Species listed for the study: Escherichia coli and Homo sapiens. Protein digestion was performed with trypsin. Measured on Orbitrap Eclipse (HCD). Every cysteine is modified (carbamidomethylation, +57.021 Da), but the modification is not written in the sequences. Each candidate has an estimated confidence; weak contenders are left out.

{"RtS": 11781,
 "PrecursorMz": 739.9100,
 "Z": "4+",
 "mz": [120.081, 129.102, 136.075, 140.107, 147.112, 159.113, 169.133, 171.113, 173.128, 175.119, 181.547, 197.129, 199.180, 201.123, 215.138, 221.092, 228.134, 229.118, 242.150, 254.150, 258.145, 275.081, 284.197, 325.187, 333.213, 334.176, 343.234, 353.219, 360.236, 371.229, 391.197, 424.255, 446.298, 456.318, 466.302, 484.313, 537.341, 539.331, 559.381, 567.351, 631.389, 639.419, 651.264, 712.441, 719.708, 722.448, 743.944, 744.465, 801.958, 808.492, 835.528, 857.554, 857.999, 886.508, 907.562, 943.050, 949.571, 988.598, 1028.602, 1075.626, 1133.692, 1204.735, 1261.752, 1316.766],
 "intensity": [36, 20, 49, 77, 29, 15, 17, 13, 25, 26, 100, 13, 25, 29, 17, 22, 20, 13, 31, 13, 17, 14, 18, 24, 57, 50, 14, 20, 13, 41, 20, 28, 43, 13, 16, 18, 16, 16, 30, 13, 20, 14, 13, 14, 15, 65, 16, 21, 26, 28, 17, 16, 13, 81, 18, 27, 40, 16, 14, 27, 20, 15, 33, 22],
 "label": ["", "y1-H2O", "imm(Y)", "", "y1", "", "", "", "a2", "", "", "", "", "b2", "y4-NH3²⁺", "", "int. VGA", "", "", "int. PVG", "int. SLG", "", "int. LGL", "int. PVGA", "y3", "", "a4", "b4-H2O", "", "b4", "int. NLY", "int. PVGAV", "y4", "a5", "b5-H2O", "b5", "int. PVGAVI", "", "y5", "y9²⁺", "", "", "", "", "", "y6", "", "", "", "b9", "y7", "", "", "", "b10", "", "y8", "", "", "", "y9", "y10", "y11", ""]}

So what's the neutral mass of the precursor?
Applying (m/z − 1.00728) × 4 yields 2955.611 Da.

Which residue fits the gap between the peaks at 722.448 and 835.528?
Spacing 113.080 -> leucine or isoleucine (L/I), residue mass 113.084.

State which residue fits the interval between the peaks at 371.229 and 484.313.
The separation is 113.084, consistent with leucine or isoleucine (L/I) at residue mass 113.084.

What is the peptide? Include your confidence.
ISLGLPVGAVINCADNTGAK[Propionyl]NLYIISVK
Certainty: very likely

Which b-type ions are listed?
b2, b4, b5, b9 and b10.

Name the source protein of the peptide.
Large ribosomal subunit protein uL14 (RPL23, P62829, Homo sapiens), residues 16 to 43.

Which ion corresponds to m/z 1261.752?
At m/z 1261.752 the ion is y11, which denotes the last 11 residues (GAKNLYIISVK), charge 1+.

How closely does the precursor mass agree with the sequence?
Calculation gives m/z 739.9099, hence an error of +0.2 ppm.